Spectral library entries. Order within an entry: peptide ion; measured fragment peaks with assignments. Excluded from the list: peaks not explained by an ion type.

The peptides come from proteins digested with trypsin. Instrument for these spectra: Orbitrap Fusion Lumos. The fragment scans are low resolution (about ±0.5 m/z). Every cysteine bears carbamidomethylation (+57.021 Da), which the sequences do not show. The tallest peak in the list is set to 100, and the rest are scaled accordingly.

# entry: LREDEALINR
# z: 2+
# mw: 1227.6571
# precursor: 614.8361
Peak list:
175.2 : 24 y1; 253.2 : 24 b2-NH3; 402.4 : 15 y3;
514.4 : 71 b4; 558.4 : 22 y9²⁺; 586.4 : 56 y5;
643.4 : 37 b5; 697.4 : 15 y6-H2O or b6-NH3; 714.4 : 23 b6;
715.5 : 100 y6; 809.5 : 32 b7-H2O; 813.5 : 15 y7-NH3;
827.5 : 80 b7; 830.4 : 38 y7; 912.5 : 20 a8;
940.5 : 65 b8; 959.5 : 100 y8; 1026.6 : 15 a9;
1054.6 : 78 b9; 1098.6 : 25 y9-NH3
P(correct): 0.99